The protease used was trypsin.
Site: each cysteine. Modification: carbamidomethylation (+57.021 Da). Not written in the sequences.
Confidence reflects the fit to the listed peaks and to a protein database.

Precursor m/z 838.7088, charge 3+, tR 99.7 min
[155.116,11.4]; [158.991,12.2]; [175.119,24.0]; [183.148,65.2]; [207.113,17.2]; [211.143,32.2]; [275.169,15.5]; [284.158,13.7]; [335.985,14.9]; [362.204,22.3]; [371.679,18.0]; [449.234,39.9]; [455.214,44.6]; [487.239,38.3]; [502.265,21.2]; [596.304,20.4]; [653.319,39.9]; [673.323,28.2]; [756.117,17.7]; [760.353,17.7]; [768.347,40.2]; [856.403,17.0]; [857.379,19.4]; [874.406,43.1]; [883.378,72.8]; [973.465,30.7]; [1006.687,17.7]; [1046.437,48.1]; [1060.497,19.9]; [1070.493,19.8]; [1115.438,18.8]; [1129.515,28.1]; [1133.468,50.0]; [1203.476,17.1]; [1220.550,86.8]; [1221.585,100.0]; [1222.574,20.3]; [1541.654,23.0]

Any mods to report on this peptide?
Negative.

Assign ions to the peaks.
183.148 -> a2; 211.143 -> b2; 275.169 -> y2; 362.204 -> y3; 449.234 -> y4; 502.265 -> b5; 596.304 -> y5; 653.319 -> y6; 673.323 -> b7; 760.353 -> b8; 768.347 -> y7; 856.403 -> b9-18; 857.379 -> b9-17; 874.406 -> b9; 883.378 -> y8; 973.465 -> b10; 1046.437 -> y9; 1060.497 -> b11; 1115.438 -> y10-18; 1129.515 -> b12-18; 1133.468 -> y10; 1203.476 -> y11-17; 1541.654 -> y14

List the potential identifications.
PLSGFGNSNVSSFSSYDDGFSSQK, 99%